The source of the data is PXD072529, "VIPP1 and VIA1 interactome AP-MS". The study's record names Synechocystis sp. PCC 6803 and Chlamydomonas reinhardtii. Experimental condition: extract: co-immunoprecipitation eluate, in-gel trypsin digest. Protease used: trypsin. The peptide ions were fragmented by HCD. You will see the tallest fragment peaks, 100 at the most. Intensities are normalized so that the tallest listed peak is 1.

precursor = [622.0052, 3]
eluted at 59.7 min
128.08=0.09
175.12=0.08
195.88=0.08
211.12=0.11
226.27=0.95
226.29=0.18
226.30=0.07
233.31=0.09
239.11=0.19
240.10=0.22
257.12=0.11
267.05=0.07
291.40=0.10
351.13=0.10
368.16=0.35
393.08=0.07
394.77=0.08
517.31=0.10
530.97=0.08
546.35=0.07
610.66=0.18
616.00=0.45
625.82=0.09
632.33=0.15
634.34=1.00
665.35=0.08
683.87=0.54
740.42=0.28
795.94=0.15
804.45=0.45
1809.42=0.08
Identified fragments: 175.12 = y1, 239.11 = b2-H2O, 240.10 = b2-NH3, 257.12 = b2, 368.16 = b3-NH3, 517.31 = y5, 616.00 = precursor-H2O+++, 625.82 = y12-NH3++, 632.33 = y6, 634.34 = y12++, 665.35 = b12-H2O++, 683.87 = y13++, 740.42 = y14++, 795.94 = y15-NH3++, 804.45 = y15++
Best candidate: QQQIVPIRGPDDTAGIR
Match confidence: 90%
Molecular formula: C79H134N26O26 | Calculated mass: 1862.9963 Da | Backbone bonds with an ion: 7 of 16 | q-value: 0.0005 | Organism: Chlamydomonas reinhardtii | Stretches of unproven order: P6-D11, T13-I16